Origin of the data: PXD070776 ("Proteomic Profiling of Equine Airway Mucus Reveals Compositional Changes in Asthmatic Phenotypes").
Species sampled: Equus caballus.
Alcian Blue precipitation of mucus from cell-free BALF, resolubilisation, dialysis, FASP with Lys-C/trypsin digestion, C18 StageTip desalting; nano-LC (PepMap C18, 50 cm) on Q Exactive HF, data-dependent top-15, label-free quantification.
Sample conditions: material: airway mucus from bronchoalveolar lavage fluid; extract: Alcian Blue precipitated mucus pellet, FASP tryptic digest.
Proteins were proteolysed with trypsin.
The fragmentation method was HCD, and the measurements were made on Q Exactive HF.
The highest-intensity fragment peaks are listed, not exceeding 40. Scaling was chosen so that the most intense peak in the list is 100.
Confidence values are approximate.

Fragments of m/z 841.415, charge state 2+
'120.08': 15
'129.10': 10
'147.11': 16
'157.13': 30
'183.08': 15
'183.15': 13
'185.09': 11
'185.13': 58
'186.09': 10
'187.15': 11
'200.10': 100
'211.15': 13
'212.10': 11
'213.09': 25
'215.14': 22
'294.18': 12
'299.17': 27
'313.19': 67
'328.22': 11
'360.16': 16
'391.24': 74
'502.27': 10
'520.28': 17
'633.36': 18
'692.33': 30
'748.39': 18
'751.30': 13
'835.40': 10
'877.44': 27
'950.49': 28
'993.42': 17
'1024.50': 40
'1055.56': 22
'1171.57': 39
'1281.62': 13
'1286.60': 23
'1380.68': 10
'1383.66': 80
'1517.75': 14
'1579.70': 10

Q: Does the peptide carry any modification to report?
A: Nope.

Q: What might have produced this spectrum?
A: IANPDFFEDLEPFK
Confidence in the match: secure

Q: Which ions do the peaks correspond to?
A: 147.11: y(1), 294.18: y(2), 391.24: y(3), 520.28: y(4), 633.36: y(5), 748.39: y(6), 877.44: y(7), 1024.50: y(8), 1171.57: y(9), 1286.60: y(10), 1383.66: y(11), 692.33: y(11)^2, 185.13: b(2), 299.17: b(3), 129.10: y(1)-18, 502.27: y(4)-18, 157.13: a(2), 185.09: internal PD-28, 186.09: internal AN, 212.10: internal NP, 213.09: internal PD, 360.16: internal PDF, 751.30: internal PDFFED, 120.08: immonium F

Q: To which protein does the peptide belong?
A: Calnexin (CANX, F6SPH9), residues 403 to 416.

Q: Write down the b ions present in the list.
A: b2 and b3.

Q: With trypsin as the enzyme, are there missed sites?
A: It has none.